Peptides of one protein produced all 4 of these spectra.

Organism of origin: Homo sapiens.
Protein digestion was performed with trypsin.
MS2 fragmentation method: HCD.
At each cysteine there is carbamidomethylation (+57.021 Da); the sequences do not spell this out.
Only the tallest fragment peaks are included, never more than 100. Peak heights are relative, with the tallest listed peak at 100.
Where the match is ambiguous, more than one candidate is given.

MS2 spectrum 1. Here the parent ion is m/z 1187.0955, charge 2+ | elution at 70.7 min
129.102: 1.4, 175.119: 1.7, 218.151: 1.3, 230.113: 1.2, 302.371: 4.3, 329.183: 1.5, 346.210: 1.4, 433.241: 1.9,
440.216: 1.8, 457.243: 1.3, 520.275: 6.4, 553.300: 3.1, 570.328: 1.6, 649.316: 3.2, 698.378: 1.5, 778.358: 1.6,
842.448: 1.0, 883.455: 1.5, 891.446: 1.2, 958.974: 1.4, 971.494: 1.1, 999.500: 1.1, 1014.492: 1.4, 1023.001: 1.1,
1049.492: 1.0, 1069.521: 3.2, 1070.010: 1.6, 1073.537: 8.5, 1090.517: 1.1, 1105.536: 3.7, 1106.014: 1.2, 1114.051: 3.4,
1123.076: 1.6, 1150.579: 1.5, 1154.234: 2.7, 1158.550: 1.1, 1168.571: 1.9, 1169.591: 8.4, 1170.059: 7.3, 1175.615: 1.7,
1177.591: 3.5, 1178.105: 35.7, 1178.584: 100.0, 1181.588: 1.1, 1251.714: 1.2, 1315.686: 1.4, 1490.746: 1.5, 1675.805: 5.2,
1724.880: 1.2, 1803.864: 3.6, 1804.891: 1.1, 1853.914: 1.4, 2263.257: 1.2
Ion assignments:
129.102 y1-H2O
218.151 y2
230.113 internal TQ
329.183 b3
346.210 y3
433.241 y4
440.216 b4-NH3
457.243 b4
520.275 y5
553.300 b5-NH3
570.328 b5
649.316 y6
698.378 b6
778.358 y7
883.455 b8
891.446 y8
958.974 y16^2+
1014.492 b17^2+
1023.001 y17^2+
1069.521 b18-H2O^2+
1070.010 b18-NH3^2+
1073.537 y18^2+
1105.536 b19-NH3^2+
1114.051 b19^2+
1123.076 y19^2+
1175.615 y10
1178.105 prec-H2O^2+
1178.584 prec-NH3^2+
1490.746 y12
1675.805 y14
1724.880 b14
1803.864 y15
1853.914 b15
Putative peptide: QVTQLQGQWEQRLEESSQAK (confidence 99%)

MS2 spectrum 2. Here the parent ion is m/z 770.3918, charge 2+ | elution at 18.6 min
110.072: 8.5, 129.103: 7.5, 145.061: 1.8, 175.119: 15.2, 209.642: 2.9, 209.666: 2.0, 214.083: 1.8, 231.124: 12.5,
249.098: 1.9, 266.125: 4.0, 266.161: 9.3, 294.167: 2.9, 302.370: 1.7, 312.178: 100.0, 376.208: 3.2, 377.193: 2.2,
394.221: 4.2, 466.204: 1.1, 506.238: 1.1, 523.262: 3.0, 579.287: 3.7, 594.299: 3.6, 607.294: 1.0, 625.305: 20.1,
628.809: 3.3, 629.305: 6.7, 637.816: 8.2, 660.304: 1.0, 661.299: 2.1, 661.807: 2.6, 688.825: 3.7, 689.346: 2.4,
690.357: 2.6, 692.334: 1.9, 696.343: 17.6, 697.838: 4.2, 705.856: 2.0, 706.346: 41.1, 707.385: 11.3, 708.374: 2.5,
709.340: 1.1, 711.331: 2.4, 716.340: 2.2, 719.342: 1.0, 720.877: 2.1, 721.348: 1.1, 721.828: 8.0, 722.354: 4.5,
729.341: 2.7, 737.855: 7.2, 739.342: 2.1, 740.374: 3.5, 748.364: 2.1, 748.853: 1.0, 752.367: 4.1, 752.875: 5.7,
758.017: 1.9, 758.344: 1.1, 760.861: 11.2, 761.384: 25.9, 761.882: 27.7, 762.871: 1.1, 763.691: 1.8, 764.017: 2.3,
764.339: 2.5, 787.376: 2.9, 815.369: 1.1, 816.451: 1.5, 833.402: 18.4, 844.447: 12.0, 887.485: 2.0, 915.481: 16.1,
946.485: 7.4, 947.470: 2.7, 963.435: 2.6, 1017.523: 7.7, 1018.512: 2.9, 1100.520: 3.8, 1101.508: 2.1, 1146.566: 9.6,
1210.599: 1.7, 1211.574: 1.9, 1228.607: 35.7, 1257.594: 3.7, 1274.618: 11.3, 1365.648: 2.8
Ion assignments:
110.072 imm H
175.119 y1
266.125 internal HQ
266.161 b2
294.167 y2-H2O
312.178 y2
376.208 b3-H2O
377.193 b3-NH3
394.221 b3
466.204 internal HQEA
506.238 b4-NH3
523.262 b4
594.299 b5
607.294 y5-H2O
625.305 y5
628.809 y11-H2O^2+
629.305 y11-NH3^2+
637.816 y11^2+
690.357 b6-NH3
696.343 y6
697.838 y12-NH3^2+
706.346 y12^2+
707.385 b6
761.384 prec-H2O^2+
761.882 prec-NH3^2+
816.451 a7
833.402 y7
844.447 b7
887.485 a8
915.481 b8
946.485 y8
1017.523 y9
1146.566 y10
1210.599 b11-H2O
1211.574 b11-NH3
1228.607 b11
1257.594 y11-NH3
1274.618 y11
Putative peptide: KHQEALHAPTDHR (confidence 99%)

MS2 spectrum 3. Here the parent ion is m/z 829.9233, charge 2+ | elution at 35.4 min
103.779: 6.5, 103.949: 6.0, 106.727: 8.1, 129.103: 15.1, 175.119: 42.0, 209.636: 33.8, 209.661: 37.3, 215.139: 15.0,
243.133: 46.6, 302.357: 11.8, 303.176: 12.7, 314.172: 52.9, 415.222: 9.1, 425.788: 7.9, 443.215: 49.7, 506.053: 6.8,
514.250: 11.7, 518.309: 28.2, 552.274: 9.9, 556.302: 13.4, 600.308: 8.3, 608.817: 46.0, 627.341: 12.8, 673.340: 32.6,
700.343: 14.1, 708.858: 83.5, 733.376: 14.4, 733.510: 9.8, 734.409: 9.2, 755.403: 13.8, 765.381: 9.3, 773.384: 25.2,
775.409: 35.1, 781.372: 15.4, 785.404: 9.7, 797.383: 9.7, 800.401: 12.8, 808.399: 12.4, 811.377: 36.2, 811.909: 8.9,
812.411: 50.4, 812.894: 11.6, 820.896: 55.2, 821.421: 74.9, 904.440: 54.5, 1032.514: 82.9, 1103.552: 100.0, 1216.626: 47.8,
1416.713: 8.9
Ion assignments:
175.119 y1
215.139 a2
243.133 b2
303.176 y2
314.172 b3
415.222 a4
443.215 b4
518.309 y4
552.274 y9^2+
556.302 b5
600.308 y10-NH3^2+
608.817 y10^2+
627.341 b6
673.340 y11^2+
700.343 y12-NH3^2+
708.858 y12^2+
755.403 b7
773.384 y13^2+
775.409 y6
821.421 prec-NH3^2+
904.440 y7
1032.514 y8
1103.552 y9
1216.626 y10
1416.713 y12
Putative peptide: LEAELAQEQESKQR (confidence 99%)

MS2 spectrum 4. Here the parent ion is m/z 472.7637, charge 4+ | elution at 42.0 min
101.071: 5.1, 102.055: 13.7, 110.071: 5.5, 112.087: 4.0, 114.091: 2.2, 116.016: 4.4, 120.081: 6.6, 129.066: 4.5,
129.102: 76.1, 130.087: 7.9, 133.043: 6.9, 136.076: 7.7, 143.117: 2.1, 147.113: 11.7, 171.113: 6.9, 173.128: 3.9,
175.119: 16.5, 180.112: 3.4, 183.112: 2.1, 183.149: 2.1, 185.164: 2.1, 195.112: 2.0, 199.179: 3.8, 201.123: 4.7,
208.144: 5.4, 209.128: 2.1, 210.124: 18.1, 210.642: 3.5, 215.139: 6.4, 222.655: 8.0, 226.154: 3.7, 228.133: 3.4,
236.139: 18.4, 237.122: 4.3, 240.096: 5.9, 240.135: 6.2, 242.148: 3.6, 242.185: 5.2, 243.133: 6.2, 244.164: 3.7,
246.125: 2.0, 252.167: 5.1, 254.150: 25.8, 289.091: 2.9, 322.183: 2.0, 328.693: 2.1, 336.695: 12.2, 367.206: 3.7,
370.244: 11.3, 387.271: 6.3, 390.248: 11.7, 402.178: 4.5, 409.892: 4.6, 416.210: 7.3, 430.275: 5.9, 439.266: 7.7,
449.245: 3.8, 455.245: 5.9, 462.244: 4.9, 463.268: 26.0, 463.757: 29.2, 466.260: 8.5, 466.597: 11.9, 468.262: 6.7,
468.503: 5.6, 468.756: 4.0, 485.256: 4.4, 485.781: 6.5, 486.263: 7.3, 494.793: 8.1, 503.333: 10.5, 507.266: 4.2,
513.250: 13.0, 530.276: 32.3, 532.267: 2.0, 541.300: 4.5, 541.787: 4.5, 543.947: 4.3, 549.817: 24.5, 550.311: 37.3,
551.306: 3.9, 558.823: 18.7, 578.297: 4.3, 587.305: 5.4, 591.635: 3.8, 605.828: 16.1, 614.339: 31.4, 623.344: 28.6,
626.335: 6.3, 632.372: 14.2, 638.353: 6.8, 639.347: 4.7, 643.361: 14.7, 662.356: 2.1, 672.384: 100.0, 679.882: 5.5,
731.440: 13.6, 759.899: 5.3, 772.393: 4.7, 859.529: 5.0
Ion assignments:
101.071 imm Q
102.055 imm E
112.087 imm R-NH3
129.102 y1-H2O
130.087 y1-NH3
133.043 imm C(cam)
147.113 y1
242.185 b2
252.167 y4^2+
322.183 b5^2+
370.244 b3
390.248 y3
402.178 internal LQC
430.275 y7^2+
468.262 prec-H2O^4+
468.503 prec-NH3^4+
468.756 prec-NH3^4+ isotope
485.781 y8-H2O^2+
494.793 y8^2+
503.333 y4
513.250 b4-NH3
530.276 b4
549.817 y9-H2O^2+
550.311 y9-NH3^2+
558.823 y9^2+
614.339 y10-H2O^2+
623.344 y10^2+
626.335 b5-NH3
632.372 y5
643.361 b5
679.882 y11^2+
731.440 y6
759.899 y12^2+
772.393 b6
859.529 y7
Putative peptide: KLQCLEQEKVELSRK (confidence 99%)

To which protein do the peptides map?
Serine/threonine-protein kinase MRCK gamma (CDC42BPG, Q6DT37).